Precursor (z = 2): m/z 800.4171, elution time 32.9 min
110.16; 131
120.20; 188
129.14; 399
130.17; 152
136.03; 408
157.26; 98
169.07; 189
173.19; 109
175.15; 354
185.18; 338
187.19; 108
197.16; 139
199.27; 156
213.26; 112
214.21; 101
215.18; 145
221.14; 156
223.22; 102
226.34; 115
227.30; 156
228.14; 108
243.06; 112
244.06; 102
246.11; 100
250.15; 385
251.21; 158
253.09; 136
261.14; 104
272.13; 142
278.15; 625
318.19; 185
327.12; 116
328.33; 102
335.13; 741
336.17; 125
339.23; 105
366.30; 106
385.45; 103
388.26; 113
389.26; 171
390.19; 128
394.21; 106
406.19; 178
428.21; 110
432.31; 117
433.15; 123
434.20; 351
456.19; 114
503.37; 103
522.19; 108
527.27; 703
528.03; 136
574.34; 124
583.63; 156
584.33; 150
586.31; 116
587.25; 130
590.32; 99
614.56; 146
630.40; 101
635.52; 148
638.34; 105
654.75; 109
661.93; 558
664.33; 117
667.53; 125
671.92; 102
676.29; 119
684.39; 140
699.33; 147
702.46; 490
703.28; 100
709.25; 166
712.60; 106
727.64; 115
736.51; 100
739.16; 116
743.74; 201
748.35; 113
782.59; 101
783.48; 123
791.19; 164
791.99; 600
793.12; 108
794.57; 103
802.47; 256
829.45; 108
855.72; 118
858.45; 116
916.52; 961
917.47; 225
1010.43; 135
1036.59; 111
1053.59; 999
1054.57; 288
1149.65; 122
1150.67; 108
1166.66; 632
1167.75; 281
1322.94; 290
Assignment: NYGVLHDVQALTNR (prob. 0.99)
Modifications: none | Theoretical neutral mass: 1598.8165 Da | Precursor error: +2.0 ppm | Bond coverage: 10 of 13 | Source protein: Porin-like protein BU359 (BU359, P57440) | Position in protein: 125-138 | Neutral mass: 1598.820 Da | Residues whose order the peaks leave open: N1-Y2, D7-V8, T12-N13
Marked peaks:
175.15	y1
390.19	y3
503.37	y4
574.34	y5
702.46	y6
916.52	y8
1053.59	y9
527.27	y9^2
1166.66	y10
661.93	y12^2
278.15	b2
335.13	b3
434.20	b4
684.39	b6
272.13	y2-NH3
783.48	y7-H2O
1036.59	y9-NH3
1149.65	y10-NH3
261.14	b2-NH3
318.19	b3-NH3
250.15	a2
406.19	a4
110.16	Imm-H
136.03	Imm-Y
703.28	y6 M+1
917.47	y8 M+1
1054.57	y9 M+1
1150.67	y10-NH3 M+1
1167.75	y10 M+1

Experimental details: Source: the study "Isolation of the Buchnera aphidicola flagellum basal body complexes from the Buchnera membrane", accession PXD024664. Species of origin: Buchnera aphidicola str. APS (Acyrthosiphon pisum). Conditions of this sample: strain: APS (symbiont of Acyrthosiphon pisum); material: Buchnera cells isolated from pea aphids; host: Acyrthosiphon pisum line LSR1, 4th instar. The protein sample was treated with trypsin for digestion. Mass spectrometer: Orbitrap Fusion. Fragment masses are of low resolution, good to about 0.5 m/z.